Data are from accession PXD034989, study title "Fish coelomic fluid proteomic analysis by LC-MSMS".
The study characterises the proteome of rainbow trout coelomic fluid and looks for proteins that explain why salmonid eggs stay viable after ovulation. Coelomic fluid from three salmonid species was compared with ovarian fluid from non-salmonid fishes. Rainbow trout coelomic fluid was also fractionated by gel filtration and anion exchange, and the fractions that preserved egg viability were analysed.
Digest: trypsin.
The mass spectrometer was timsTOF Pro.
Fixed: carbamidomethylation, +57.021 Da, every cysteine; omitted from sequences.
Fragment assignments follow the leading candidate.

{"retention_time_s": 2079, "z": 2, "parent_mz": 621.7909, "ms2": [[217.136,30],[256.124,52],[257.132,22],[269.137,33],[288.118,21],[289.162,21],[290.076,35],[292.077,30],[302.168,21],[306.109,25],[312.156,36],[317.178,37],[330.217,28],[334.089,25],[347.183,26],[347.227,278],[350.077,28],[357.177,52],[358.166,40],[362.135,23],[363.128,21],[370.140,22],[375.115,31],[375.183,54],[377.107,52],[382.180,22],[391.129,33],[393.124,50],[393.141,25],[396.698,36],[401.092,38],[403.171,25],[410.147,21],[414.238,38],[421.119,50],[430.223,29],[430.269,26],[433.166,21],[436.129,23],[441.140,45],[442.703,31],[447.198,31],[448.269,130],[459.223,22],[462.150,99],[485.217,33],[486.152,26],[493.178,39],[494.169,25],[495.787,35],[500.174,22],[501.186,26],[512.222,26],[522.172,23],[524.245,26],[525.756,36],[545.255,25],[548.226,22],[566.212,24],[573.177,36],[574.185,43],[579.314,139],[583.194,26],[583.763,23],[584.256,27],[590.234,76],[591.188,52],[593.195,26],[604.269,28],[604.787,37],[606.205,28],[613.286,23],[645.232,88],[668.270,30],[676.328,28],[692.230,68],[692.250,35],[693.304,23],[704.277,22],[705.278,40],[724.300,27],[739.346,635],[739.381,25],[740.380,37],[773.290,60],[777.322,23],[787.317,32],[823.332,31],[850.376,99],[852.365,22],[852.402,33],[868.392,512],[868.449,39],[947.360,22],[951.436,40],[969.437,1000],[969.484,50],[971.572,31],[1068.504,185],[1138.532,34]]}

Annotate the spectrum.
347.227 (y3 +SIK), 448.269 (y4 +T), 579.314 (y5 +M), 739.346 (y6 +C), 868.392 (y7 +E), 969.437 (y8 +T), 485.217 (y8^2+), 1068.504 (y9 +V), 375.183 (b4), 430.269 (y4-H2O), 850.376 (y7-H2O), 951.436 (y8-H2O), 525.756 (y9-H2O^2+), 357.177 (b4-H2O), 613.286 (parent-NH3^2+), 292.077 (int CM), 302.168 (int TSI), 375.115 (int CMT-H2O), 391.129 (int TEC), 393.124 (int CMT), 421.119 (int ECM)

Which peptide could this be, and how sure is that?
SSVTECMTSIK
Assignment confidence: 0.99

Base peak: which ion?
That peak, m/z 969.437, is y8: the last 8 residues (TECMTSIK), charge 1+.